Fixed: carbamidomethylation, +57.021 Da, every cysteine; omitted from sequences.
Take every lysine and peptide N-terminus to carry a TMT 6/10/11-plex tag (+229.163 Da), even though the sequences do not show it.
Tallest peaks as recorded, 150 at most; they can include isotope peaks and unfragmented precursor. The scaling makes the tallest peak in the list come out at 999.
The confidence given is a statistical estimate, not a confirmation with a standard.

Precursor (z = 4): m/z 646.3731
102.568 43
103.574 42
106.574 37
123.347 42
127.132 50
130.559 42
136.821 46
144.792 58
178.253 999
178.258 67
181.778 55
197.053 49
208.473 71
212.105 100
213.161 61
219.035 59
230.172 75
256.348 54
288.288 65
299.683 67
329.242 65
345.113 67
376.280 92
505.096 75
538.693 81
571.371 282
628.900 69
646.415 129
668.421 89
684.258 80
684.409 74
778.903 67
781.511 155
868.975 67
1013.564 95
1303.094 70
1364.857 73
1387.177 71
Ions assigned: 127.132 is reporter, 230.172 is intact tag, 329.242 is b(1), 376.280 is y(1), 571.371 is b(3), 668.421 is b(4), 684.409 is y(4), 781.511 is b(5), 1013.564 is y(7)
Proposed peptide: VLEPLPNAM(ox)FLVELSNGHK
Posterior probability: 90%
Molecular formula: C112[13C]8H194N26[15N]2O32S; Monoisotopic mass: 2581.4344 Da; Intensity explained: 26%; Bond coverage: 7 of 18; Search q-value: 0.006; Observed mass: 2581.463 Da; Order taken from the database: L2-E3, P6-V12, E13-S15, N16-H18

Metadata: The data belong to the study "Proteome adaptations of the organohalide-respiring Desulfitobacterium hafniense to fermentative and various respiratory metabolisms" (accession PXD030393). Organism of origin: Desulfitobacterium hafniense DCB-2. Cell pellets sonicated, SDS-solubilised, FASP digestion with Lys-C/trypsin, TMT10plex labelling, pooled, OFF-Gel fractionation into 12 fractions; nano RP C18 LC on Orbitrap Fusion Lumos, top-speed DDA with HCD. Sample conditions: strain: DCB-2; material: cells; extract: OFF-Gel peptide fraction; fraction: 05. Protein digestion was performed with trypsin. Fragmentation was carried out by HCD, with Orbitrap Fusion Lumos as the instrument.